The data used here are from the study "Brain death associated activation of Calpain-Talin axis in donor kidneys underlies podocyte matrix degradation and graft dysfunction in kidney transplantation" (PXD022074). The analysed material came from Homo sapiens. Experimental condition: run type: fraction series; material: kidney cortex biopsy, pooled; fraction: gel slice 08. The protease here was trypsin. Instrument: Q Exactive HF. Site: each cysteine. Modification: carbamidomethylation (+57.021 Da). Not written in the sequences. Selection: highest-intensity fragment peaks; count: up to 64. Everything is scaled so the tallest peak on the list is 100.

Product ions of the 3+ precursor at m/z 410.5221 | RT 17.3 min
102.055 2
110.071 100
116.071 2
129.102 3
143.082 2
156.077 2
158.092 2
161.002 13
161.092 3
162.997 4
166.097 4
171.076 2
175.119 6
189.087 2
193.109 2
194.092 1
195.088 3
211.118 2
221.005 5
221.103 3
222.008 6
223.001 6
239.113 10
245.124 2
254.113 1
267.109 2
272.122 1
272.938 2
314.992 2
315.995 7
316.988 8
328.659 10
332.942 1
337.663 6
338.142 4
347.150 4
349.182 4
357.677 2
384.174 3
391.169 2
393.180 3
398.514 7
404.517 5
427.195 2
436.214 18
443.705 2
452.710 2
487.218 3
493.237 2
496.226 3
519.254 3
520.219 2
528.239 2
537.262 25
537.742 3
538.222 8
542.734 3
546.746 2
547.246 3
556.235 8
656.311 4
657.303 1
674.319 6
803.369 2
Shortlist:
#1 HTSTEHTSSSR [high]
Mods: none
Calculated mass: 1228.5432 Da
Share of listed intensity explained: 73%
Cleavages seen: 9 of 10
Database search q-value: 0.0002
From protein: Complement component C7 (C7, P10643)
Position in protein: 210-220
Protein's organism: Homo sapiens
Observed mass: 1228.544 Da
Order not shown by the fragments: none
Ion assignments: y1 = 175.119, y3 = 349.182, y4 = 436.214, y5 = 537.262, y6 = 674.319, y6(2+) = 337.663, y7 = 803.369, y8(2+) = 452.710, y9(2+) = 496.226, y10(2+) = 546.746, b2 = 239.113, b4 = 427.195, b5 = 556.235, b6(2+) = 347.150, y1-17 = 158.092, y2-17 = 245.124, y5-18 = 519.254, y6-18 = 656.311, y6-18(2+) = 328.659, y7-18(2+) = 393.180, y8-18(2+) = 443.705, y9-18(2+) = 487.218, y10-18(2+) = 537.742, b2-18 = 221.103, b5-18 = 538.222, b6-18(2+) = 338.142, a2 = 211.118, a5 = 528.239, p-18(3+) = 404.517, TS-28 internal = 161.092, TS-18 internal = 171.076, TS internal = 189.087, EH internal = 267.109, imm. E = 102.055, imm. H = 110.071